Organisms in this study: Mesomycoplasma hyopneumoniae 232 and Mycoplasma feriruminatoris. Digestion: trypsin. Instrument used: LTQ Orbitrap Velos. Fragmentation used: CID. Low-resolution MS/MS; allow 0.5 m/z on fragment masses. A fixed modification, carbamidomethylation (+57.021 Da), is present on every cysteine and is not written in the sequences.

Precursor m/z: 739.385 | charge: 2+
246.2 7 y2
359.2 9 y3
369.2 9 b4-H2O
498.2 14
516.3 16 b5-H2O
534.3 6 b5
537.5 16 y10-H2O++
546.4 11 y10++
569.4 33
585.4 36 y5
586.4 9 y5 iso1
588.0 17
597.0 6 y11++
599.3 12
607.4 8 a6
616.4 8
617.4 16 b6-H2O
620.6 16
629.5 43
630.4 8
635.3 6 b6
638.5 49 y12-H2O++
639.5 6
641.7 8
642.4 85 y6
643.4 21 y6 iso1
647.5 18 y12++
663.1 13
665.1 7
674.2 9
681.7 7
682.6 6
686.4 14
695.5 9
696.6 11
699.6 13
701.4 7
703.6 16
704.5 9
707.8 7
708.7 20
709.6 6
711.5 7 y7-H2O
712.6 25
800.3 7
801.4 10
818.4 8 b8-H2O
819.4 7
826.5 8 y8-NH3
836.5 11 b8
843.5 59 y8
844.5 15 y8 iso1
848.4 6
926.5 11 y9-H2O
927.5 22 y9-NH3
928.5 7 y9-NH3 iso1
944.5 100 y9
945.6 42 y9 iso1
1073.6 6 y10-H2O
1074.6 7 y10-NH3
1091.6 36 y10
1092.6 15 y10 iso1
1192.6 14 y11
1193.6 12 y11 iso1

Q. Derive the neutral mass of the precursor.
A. 1476.755 Da = 2 × (m/z − 1.00728).

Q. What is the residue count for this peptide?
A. The peptide is 14 residues long.

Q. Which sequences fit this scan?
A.
#1 LATTFTNSGPELAR (confidence 0.99)

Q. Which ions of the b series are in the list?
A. b5, b6 and b8.

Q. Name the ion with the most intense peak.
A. The signal at m/z 944.5 is annotated y9: the last 9 residues (TNSGPELAR), charge 1+.

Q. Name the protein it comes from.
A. Glutamate--tRNA ligase (gltX, Q601G1, Mesomycoplasma hyopneumoniae), residues 436 to 449.

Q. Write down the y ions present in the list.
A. y2, y3, y5, y6, y8, y9, y10, y11 and y12.